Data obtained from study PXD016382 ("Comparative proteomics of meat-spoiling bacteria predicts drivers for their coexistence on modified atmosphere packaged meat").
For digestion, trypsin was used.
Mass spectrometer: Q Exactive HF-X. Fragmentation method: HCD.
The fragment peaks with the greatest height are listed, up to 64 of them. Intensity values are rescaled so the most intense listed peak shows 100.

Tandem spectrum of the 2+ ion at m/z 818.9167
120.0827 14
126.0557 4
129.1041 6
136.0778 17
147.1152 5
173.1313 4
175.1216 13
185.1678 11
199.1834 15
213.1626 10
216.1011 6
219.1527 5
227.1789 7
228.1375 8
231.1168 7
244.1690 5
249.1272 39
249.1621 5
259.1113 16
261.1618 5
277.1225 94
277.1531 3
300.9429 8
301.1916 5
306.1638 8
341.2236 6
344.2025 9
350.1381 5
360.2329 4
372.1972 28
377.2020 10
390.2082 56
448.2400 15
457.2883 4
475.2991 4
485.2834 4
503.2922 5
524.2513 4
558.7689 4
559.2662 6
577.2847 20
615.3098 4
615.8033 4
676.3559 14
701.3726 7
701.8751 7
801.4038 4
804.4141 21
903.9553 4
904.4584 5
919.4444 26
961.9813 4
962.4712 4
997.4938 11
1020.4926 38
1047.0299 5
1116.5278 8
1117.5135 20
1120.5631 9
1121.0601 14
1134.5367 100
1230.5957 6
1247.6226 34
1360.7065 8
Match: EFLINTDQVEAAMR
Certainty: high
Runners-up: none in contention
Modified residues: none | Precursor mass error: +16.0 ppm | Source protein: Alpha-ketoacid dehydrogenase subunit beta (CNY62_01965, A0A1D2K762) | Neutral mass: 1635.819 Da
Fragment assignments:
120.0827 14 imm F
126.0557 4 unknown
129.1041 6 unknown
136.0778 17 unknown
147.1152 5 unknown
173.1313 4 unknown
175.1216 13 y1
185.1678 11 unknown
199.1834 15 LI-28 internal
213.1626 10 unknown
216.1011 6 NT internal
219.1527 5 unknown
227.1789 7 LI internal
228.1375 8 IN internal
231.1168 7 unknown
244.1690 5 unknown
249.1272 39 a2
249.1621 5 unknown
259.1113 16 b2-18
261.1618 5 FL internal
277.1225 94 b2
277.1531 3 unknown
300.9429 8 unknown
301.1916 5 unknown
306.1638 8 y2
341.2236 6 LIN internal
344.2025 9 unknown
350.1381 5 unknown
360.2329 4 unknown
372.1972 28 b3-18
377.2020 10 y3
390.2082 56 b3
448.2400 15 y4
457.2883 4 unknown
475.2991 4 a4
485.2834 4 b4-18
503.2922 5 b4
524.2513 4 unknown
558.7689 4 y10-18(2+)
559.2662 6 y10-18(2+) iso1
577.2847 20 y5
615.3098 4 y11-18(2+)
615.8033 4 y11-17(2+)
676.3559 14 y6
701.3726 7 unknown
701.8751 7 unknown
801.4038 4 unknown
804.4141 21 y7
903.9553 4 unknown
904.4584 5 unknown
919.4444 26 y8
961.9813 4 unknown
962.4712 4 unknown
997.4938 11 unknown
1020.4926 38 y9
1047.0299 5 unknown
1116.5278 8 y10-18
1117.5135 20 y10-17
1120.5631 9 unknown
1121.0601 14 unknown
1134.5367 100 y10
1230.5957 6 y11-17
1247.6226 34 y11
1360.7065 8 y12